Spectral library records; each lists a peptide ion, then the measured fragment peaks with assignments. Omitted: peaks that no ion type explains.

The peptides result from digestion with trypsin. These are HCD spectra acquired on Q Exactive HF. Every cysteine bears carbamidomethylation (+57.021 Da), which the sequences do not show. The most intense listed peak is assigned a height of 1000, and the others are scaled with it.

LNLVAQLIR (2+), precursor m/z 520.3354
158.093   55 (y1-NH3); 171.113   46 (internal VA); 175.119   308 (y1); 185.165   101 (internal LV-CO); 199.180   28 (internal LI-CO)
200.104   86 (internal AQ); 200.139   205 (a2); 211.107   228 (b2-NH3); 213.159   40 (internal LV); 227.175   35 (internal LI)
228.134   892 (b2); 242.149   18 (internal QL); 271.177   63 (y2-NH3); 288.203   74 (y2); 299.171   70 (internal VAQ)
313.187   97 (internal AQL); 313.221   14 (a3); 324.190   19 (b3-NH3); 327.203   32 (internal NLV); 341.218   136 (b3)
384.260   86 (y3-NH3); 401.289   61 (y3); 412.255   51 (internal LVAQ); 512.318   35 (y4-NH3); 529.344   136 (y4)
583.356   38 (y5-NH3); 600.383   1000 (y5); 699.451   707 (y6); 812.535   521 (y7); 909.546   17 (y8-NH3)
926.579   168 (y8)
How sure: 99%

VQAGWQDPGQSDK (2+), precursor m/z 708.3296
155.081   26 (internal PG); 159.091   125 (imm W); 172.107   30 (internal QA-CO); 186.087   18 (internal GQ); 200.103   42 (internal QA)
200.139   36 (a2); 211.107   136 (b2-NH3); 228.134   366 (b2); 257.123   23 (internal QAG); 262.139   30 (y2)
283.140   71 (internal PGQ); 299.171   81 (b3); 315.145   61 (internal WQ); 349.172   96 (y3); 356.193   22 (b4)
370.171   35 (internal PGQS); 430.171   10 (internal WQD); 443.205   30 (internal QAGW); 460.203   27 (y4-NH3); 477.233   32 (y4)
485.198   114 (internal PGQSD); 534.249   50 (y5); 613.292   73 (y6-H2O); 614.282   58 (y6-NH3); 631.304   1000 (y6)
649.789   34 (y12-H2O++); 746.331   130 (y7); 856.374   35 (y8-H2O); 857.366   74 (y8-NH3); 874.393   59 (y8)
1060.467   44 (y9); 1117.492   100 (y10); 1188.532   143 (y11); 1299.560   17 (y12-NH3)
How sure: 99%

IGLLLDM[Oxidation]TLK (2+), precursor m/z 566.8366
171.113   954 (b2); 260.197   357 (y2); 284.197   1000 (b3); 342.203   286 (internal LLD); 361.245   148 (y3)
444.283   381 (y4-CH4SO); 508.279   566 (y4); 559.308   495 (y5-CH4SO); 623.305   754 (y5); 672.394   873 (y6-CH4SO)
736.387   951 (y6); 785.477   933 (y7-CH4SO); 849.470   622 (y7); 955.586   734 (y9-CH4SO); 1019.583   590 (y9)
How sure: 99%

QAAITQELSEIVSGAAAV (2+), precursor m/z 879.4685
171.113   127 (y2-H2O); 183.113   226 (internal LS-H2O); 185.128   136 (internal AI); 189.123   302 (y2); 197.129   136 (internal IT-H2O)
199.072   273 (internal SE-H2O); 200.103   592 (b2); 201.123   226 (internal LS); 215.139   208 (internal IT); 216.097   643 (internal SGA)
217.082   226 (internal SE); 230.114   167 (internal TQ); 242.150   273 (y3-H2O); 271.140   666 (b3); 287.136   504 (internal SGAA)
312.154   198 (internal ELS-H2O); 330.167   269 (internal ELS); 359.155   208 (internal TQE); 366.213   140 (b4-H2O); 367.196   246 (b4-NH3)
384.223   288 (b4); 457.239   140 (y6-H2O); 468.245   198 (b5-NH3); 472.241   208 (internal ITQE); 596.305   146 (b6-NH3)
724.366   218 (b7-H2O); 725.348   355 (b7-NH3); 742.371   502 (b7); 837.444   168 (b8-H2O); 838.425   231 (b8-NH3)
855.455   396 (b8); 924.479   271 (b9-H2O); 942.481   127 (b9); 1053.519   867 (b10-H2O); 1071.531   1000 (b10)
1184.615   325 (b11)
How sure: 99%

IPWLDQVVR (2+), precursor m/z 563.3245
159.091   273 (imm W); 175.119   287 (y1); 183.149   209 (a2); 211.144   142 (b2); 216.097   69 (internal DQ-CO)
244.092   162 (internal DQ); 256.144   410 (internal PW-CO); 274.187   47 (y2); 284.139   493 (internal PW); 357.178   83 (internal LDQ)
373.256   55 (y3); 397.223   74 (b3); 449.744   52 (y7-NH3++); 501.314   428 (y4); 506.782   351 (y8++)
512.249   61 (internal PWLD); 616.341   482 (y5); 712.400   48 (y6-NH3); 729.424   1000 (y6); 915.504   950 (y7)
1012.554   219 (y8)
How sure: 99%